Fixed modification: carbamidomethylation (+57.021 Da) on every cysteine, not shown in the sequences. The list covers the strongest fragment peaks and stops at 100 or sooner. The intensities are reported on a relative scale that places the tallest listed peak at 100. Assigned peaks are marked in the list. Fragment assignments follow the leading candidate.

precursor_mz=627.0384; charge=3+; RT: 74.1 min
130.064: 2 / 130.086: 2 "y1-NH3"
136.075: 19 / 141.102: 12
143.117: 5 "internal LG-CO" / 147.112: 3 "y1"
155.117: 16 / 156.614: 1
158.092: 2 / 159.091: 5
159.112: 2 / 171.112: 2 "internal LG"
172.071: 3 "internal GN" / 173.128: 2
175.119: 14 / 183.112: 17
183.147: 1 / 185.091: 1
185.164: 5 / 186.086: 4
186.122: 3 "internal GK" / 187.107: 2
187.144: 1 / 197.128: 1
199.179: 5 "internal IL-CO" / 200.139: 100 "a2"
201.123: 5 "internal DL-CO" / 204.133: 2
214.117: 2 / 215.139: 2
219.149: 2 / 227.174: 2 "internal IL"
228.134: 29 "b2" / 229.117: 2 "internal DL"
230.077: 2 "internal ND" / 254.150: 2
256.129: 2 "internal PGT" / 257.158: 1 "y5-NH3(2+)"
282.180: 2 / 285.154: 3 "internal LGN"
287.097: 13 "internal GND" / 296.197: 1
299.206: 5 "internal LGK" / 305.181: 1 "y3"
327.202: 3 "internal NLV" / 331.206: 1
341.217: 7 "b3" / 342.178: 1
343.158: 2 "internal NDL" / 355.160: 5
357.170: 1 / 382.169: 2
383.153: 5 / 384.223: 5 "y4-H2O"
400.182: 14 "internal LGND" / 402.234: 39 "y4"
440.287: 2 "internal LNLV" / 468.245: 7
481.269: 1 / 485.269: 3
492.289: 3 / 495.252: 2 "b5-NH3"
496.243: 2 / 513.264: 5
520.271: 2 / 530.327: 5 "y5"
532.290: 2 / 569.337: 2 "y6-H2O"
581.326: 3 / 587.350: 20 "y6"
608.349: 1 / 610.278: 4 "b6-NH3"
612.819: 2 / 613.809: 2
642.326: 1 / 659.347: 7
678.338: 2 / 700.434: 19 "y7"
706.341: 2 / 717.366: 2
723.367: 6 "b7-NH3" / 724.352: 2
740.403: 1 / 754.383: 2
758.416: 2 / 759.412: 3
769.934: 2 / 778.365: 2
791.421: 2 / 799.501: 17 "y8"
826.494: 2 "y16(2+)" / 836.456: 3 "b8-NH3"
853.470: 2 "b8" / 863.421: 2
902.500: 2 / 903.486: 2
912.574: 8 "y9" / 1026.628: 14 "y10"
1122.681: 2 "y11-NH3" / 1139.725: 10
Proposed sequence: NILGNDLLNLVLGKPGTK
Estimated probability: 0.98
Alternative assignments: none
Elemental formula: C84H147N23O25
Monoisotopic mass: 1878.0938 Da
Explained intensity: 63%
Bond coverage: 11 of 17
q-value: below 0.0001
Protein match: D-arabinono-1,4-lactone oxidase C-terminal domain-containing protein (PTTT1_LOCUS35501, A0A8J9X749)
Protein's organism: Phaeodactylum tricornutum
Order not shown by the fragments: N1-I2, G4-L8, G16-T17

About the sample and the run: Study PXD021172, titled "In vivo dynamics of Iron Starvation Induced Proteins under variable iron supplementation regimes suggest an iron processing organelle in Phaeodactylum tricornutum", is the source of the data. Species of origin: Phaeodactylum tricornutum. Conditions of this sample: material: cells. Proteolytic enzyme: trypsin. Note that the instrument was Q Exactive Plus.